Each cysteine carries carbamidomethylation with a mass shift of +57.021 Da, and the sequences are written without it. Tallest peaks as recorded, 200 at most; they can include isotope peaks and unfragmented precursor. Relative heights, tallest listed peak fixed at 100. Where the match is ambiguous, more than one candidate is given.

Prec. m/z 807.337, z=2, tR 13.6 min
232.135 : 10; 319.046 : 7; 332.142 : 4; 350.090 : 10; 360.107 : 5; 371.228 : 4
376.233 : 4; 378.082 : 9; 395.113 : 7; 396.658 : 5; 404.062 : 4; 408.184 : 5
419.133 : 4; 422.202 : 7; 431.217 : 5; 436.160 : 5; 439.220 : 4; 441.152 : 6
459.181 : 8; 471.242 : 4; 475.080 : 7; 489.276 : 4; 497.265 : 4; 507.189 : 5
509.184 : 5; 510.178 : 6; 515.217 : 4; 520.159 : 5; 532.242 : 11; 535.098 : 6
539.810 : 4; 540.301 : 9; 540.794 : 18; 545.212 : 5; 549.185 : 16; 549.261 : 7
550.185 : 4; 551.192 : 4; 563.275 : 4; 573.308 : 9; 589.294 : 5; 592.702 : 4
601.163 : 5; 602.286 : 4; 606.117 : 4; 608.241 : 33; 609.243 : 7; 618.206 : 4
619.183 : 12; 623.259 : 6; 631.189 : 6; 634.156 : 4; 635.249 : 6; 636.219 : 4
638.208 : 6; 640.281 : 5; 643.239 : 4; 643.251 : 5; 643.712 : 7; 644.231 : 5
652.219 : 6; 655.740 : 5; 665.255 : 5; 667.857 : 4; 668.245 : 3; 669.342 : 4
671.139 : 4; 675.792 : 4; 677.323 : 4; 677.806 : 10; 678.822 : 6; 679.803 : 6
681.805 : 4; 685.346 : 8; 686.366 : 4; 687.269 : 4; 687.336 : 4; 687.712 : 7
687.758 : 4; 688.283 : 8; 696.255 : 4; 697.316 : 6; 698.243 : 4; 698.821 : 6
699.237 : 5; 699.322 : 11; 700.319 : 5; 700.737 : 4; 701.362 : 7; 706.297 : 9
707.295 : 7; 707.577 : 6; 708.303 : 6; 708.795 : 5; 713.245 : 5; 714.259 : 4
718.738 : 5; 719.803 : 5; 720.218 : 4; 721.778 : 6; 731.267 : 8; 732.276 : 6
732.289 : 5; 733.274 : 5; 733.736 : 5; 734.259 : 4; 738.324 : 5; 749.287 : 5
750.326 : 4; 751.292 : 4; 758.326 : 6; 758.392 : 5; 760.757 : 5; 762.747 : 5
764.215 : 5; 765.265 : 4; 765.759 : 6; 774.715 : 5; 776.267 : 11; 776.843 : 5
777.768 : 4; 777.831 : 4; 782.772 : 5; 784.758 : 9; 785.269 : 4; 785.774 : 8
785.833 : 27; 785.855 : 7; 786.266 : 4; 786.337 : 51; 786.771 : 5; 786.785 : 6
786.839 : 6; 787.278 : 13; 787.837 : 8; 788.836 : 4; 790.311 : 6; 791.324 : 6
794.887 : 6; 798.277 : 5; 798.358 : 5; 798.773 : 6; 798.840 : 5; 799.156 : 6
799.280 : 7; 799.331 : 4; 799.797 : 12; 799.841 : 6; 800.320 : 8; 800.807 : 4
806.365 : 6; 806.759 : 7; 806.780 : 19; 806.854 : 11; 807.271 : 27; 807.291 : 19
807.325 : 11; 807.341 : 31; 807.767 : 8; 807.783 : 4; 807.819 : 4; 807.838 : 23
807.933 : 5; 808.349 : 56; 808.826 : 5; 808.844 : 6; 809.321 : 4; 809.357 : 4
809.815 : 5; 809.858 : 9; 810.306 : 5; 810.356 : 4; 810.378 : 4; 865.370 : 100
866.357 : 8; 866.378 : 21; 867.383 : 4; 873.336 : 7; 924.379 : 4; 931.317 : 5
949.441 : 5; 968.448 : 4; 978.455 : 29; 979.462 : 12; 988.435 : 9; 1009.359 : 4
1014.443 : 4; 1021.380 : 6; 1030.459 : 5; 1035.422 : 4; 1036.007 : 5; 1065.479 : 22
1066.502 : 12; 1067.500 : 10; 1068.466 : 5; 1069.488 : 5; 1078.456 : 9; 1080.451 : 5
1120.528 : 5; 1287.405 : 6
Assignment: GCCK[Carbamyl]SIGTVTCDGR
Match confidence: tentative
Fragment assignments:
- 232.135: y(2)
- 507.189: y(4)
- 608.241: y(5)
- 865.370: y(8)
- 978.455: y(9)
- 1065.479: y(10)
- 698.821: y(12)++
- 378.082: b(3)
- 549.185: b(4)
- 636.219: b(5)
- 749.287: b(6)
- 618.206: b(5)-H2O
- 619.183: b(5)-NH3
- 988.435: b(9)-H2O
- 350.090: a(3)
- 798.840: precursor-NH3++
- 807.341: precursor++
- 550.185: b(4) isotope
- 609.243: y(5) isotope
- 866.378: y(8) isotope
- 867.383: y(8) 2nd isotope
- 979.462: y(9) isotope

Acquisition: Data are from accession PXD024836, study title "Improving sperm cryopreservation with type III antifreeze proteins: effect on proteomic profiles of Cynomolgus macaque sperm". Sample details: organism: Macaca fascicularis; material: sperm. Cleaved with trypsin. Recorded on timsTOF Pro.